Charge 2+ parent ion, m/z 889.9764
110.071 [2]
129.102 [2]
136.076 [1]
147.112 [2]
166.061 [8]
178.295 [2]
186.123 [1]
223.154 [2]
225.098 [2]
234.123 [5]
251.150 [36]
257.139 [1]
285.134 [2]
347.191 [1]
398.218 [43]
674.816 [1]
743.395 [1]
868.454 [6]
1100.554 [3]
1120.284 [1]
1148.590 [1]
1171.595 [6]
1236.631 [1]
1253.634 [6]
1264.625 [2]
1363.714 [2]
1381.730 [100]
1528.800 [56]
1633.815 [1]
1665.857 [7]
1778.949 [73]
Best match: IHFPLATYAPVISAEK with a sodium ion in place of a proton (+21.982 Da); the site is not settled (uncertain)
Labelled peaks:
- 110.071: imm H
- 129.102: y1-H2O
- 136.076: imm Y
- 147.112: y1
- 223.154: a2
- 251.150: b2
- 257.139: internal-HF-CO
- 285.134: internal-HF
- 398.218: b3
- 1100.554: y10
- 1171.595: y11
- 1363.714: y13-H2O
- 1381.730: y13
- 1528.800: y14
- 1665.857: y15
- 1778.949: parent

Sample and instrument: Origin (species): Homo sapiens. The sample: strain: Jurkat T cells with Raji B cells; material: cell lysate; extract: Strep-Tactin affinity purification of PD-1 complexes. Proteolysis: trypsin. Spectrometer: Orbitrap Fusion Lumos. Fragment peaks have been charge-reduced to 1+ wherever their charge could be determined.